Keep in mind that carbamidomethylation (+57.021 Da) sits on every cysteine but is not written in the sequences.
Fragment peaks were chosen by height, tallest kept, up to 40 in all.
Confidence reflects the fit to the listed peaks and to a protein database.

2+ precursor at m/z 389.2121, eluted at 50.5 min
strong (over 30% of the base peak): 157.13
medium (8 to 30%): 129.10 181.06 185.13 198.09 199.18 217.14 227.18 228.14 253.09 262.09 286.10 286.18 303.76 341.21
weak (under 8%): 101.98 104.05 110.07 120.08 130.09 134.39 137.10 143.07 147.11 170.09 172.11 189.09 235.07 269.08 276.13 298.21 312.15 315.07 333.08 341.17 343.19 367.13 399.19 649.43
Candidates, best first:
1. AIILNM[Oxidation]S 90%
Mods: oxidation on M6
Precursor error: -0.7 ppm
Share of listed intensity explained: 41%
Backbone bonds with an ion: 4 of 6
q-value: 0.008
Source protein: Isocitric dehydrogenase subunit beta (Idh3b, Q9VD58)
Protein positions: 364-370
Species: Drosophila melanogaster
Measured neutral mass: 776.410 Da
Order not shown by the fragments: A1-I2, M6-S7
Ions assigned: 104.05 -> imm M | 157.13 -> a2 | 185.13 -> b2 | 189.09 -> y2-CH4SO | 235.07 -> y2-H2O | 253.09 -> y2 | 298.21 -> b3 | 367.13 -> y3

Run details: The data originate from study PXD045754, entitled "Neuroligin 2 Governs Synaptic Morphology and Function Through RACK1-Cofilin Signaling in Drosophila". Sample organism: Drosophila melanogaster. Conditions of this sample: extract: affinity pull-down. Proteins were proteolysed with trypsin. For these measurements the instrument was Q Exactive and fragmentation was done by HCD.